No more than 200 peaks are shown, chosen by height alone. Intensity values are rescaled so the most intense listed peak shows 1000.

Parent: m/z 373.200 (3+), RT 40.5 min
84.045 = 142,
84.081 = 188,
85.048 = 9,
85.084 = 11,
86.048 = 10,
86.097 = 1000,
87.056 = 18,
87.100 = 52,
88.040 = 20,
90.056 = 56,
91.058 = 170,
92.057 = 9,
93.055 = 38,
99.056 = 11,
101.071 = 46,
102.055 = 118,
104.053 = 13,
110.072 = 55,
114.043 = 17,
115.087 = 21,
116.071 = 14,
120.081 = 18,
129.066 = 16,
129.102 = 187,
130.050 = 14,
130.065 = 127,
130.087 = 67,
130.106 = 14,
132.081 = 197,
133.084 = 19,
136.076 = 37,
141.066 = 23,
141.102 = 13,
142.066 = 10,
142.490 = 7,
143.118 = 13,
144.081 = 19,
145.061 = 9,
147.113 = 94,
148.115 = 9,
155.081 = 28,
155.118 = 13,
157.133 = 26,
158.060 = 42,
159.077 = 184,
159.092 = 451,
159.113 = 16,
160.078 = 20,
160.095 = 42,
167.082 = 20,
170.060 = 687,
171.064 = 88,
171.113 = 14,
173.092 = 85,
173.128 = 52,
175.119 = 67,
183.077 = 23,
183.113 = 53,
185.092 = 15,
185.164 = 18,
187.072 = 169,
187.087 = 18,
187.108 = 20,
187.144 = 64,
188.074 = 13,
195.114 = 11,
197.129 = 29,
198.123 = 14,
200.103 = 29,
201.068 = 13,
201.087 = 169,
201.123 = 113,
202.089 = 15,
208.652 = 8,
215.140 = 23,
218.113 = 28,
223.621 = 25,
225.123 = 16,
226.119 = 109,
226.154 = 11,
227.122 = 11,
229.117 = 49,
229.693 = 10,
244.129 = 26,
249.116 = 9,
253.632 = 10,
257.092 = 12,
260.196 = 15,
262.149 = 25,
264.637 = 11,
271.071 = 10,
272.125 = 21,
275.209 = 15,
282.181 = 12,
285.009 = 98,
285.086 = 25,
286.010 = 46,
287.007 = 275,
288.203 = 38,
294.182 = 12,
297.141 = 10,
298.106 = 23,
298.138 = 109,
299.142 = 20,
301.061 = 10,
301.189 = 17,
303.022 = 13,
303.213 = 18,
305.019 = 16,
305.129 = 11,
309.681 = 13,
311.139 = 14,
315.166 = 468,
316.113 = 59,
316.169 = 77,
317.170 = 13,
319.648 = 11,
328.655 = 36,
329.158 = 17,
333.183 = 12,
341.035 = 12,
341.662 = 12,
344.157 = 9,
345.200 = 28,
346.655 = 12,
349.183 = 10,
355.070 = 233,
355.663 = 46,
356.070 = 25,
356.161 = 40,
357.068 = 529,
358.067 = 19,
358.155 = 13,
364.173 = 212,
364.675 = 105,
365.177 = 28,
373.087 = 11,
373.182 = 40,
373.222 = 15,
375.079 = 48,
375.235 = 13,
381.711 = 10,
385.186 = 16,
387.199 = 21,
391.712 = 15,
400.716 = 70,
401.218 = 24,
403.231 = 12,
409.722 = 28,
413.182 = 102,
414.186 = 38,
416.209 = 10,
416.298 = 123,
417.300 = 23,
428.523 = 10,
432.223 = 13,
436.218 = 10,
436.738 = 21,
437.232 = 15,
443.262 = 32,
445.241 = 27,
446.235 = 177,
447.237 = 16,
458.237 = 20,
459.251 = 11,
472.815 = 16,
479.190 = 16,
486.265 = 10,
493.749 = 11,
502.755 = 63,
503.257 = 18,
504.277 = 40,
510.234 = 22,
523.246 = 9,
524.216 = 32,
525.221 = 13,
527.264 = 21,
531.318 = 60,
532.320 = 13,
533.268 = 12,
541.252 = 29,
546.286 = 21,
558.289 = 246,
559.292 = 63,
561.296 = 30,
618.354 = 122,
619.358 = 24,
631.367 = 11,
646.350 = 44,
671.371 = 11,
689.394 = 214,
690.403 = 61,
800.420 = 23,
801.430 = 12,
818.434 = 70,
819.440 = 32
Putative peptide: IDAEASDLRK, probability 99%
PTMs: none | Matched intensity: 30% | Cleavages seen: 9 of 9 | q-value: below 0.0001 | Measured neutral mass: 1116.578 Da | Order not fixed by the main ion series: none
Matched peaks:
- 84.045: Imm-E-H2O
- 84.081: Imm-K-NH3
- 85.048: Imm-E-H2O iso1
- 85.084: Imm-K-NH3 iso1
- 86.097: Imm-L/I
- 87.100: Imm-L/I iso1
- 88.040: Imm-D
- 102.055: Imm-E
- 129.102: y1-H2O
- 130.087: y1-NH3
- 147.113: y1
- 148.115: y1 iso1
- 201.123: a2
- 208.652: y3^2
- 229.117: b2
- 272.125: int. AEA
- 303.213: y2
- 309.681: y5^2
- 316.113: int. DAE
- 345.200: y6^2
- 400.716: y7-H2O^2
- 401.218: y7-H2O^2 iso1
- 409.722: y7^2
- 416.298: y3
- 417.300: y3 iso1
- 445.241: y8^2
- 493.749: y9-H2O^2
- 502.755: y9^2
- 503.257: y9^2 iso1
- 531.318: y4
- 532.320: y4 iso1
- 559.292: parent^2
- 618.354: y5
- 619.358: y5 iso1
- 689.394: y6
- 690.403: y6 iso1
- 800.420: y7-H2O
- 801.430: y7-H2O iso1
- 818.434: y7
- 819.440: y7 iso1

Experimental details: The sample analysed here came from Arabidopsis thaliana. Recorded for this sample: material: seedlings; time: 8 days growth, 6 h biotin labelling; medium: liquid medium; extract: streptavidin-purified biotinylated proteins, on-bead trypsin digest. The sample was digested using trypsin. Spectra from Q Exactive Plus.